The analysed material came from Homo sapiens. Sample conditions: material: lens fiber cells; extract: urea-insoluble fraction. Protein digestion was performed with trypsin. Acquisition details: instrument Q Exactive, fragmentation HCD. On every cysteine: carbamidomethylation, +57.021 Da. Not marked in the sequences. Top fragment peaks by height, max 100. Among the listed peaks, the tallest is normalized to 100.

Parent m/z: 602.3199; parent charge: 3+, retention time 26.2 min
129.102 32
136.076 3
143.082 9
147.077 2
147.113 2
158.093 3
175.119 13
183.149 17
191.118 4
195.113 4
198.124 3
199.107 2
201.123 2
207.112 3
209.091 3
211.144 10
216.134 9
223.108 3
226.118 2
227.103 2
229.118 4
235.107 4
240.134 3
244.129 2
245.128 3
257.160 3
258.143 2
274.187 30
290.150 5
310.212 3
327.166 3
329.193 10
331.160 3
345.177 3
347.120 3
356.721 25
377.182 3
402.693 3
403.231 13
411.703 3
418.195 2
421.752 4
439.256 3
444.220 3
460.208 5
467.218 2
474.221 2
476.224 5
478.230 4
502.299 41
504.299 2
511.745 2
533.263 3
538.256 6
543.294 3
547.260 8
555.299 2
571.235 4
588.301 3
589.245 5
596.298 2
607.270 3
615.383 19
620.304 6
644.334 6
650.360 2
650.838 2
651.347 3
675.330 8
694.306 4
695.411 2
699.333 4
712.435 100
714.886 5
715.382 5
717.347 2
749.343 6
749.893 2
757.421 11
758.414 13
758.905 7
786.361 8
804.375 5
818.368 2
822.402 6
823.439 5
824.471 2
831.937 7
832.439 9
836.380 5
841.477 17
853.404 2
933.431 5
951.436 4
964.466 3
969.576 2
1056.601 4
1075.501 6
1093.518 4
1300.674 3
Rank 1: AAFSKDESKEPIVEVR
Assignment confidence: 99%
Modified residues: none; Elemental formula: C79H129N21O27; Error: +0.7 ppm; Explained intensity: 68%; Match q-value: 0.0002; Source protein: Neural cell adhesion molecule 1 (NCAM1, P13591); Residues: 777-792; Species: Homo sapiens; Residues whose order the peaks leave open: none
Explained peaks: 712.435: y6+, 502.299: y4+, 274.187: y2+, 356.721: y6++, 615.383: y5+, 183.149: internal-PI-CO, 841.477: y7+, 175.119: y1+, 403.231: y3+, 211.144: internal-PI, 143.082: b2+, 216.134: internal-SK, 832.439: y14++ isotope, 547.260: b10++, 831.937: y14++, 1075.501: b10-H2O+, 749.343: b7+, 538.256: b10-H2O++, 620.304: b6+, 836.380: b8+, 290.150: b3+, 460.208: internal-SKDE, 715.382: y12++ isotope, 714.886: y12++, 1056.601: y9+, 478.230: internal-FSKD, 235.107: internal-FS, 1093.518: b10+, 229.118: internal-VE, 207.112: internal-FS-CO, 439.256: internal-EPIV, 158.093: y1-NH3+, 964.466: b9+, 240.134: internal-KE-H2O, 345.177: internal-ESK, 257.160: y2-NH3+, 1300.674: y11+, 331.160: internal-SKD, 198.124: internal-SK-H2O, 209.091: internal-EP-H2O, 327.166: internal-ESK-H2O, 377.182: b4+, 310.212: internal-PIV, 258.143: internal-KE, 201.123: internal-VE-CO, 244.129: internal-KD, 650.838: y11++, 969.576: y8+, 695.411: y6-NH3+, 818.368: b8-H2O+, 749.893: y13-NH3++, 227.103: internal-EP, 199.107: internal-EP-CO, 474.221: internal-ESKE